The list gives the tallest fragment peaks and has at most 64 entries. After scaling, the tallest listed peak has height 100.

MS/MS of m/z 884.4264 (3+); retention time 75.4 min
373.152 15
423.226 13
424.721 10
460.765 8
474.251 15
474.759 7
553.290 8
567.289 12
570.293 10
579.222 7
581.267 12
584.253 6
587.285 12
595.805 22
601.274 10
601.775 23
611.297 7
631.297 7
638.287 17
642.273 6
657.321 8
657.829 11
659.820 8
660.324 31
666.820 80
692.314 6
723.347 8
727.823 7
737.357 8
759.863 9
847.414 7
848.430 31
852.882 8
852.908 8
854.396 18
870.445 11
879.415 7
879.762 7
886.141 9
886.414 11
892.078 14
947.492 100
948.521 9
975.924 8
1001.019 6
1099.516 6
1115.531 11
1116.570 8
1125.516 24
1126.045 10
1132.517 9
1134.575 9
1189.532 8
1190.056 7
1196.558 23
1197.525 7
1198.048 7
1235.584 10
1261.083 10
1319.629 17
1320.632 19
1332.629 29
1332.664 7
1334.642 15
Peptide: VDHQTGPIVWGEPGTNGQHAFYQL (prob. 0.99)
Modifications: none | Matched intensity: 56% | Cleavages seen: 12 of 23 | Protein's organism: Homo sapiens | Observed mass: 2650.257 Da | Termini: one end was not made by the enzyme | Stretches of unproven order: V1-T5, P7-I8, T15-A20, Q23-L24
Peak labels:
- internal-WGE, 373.152
- y3, 423.226
- b8++, 424.721
- b9++, 474.251
- b10++, 567.289
- y4, 570.293
- b5, 581.267
- b11-NH3++, 587.285
- b11++, 595.805
- b6, 638.287
- b12++, 660.324
- y12++, 666.820
- b14++, 737.357
- y14++, 759.863
- b8, 848.430
- y15++, 852.882
- b9, 947.492
- b22++, 1196.558
- y11, 1235.584
- b12, 1319.629
- b12 isotope, 1320.632
- y12, 1332.629

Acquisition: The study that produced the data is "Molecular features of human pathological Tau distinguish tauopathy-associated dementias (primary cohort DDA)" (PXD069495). Species: Homo sapiens. Conditions of this sample: material: cerebral cortex; clinical group: chronic traumatic encephalopathy; extract: sarkosyl-insoluble fraction. Proteolytic enzyme: trypsin. Acquired on timsTOF Pro.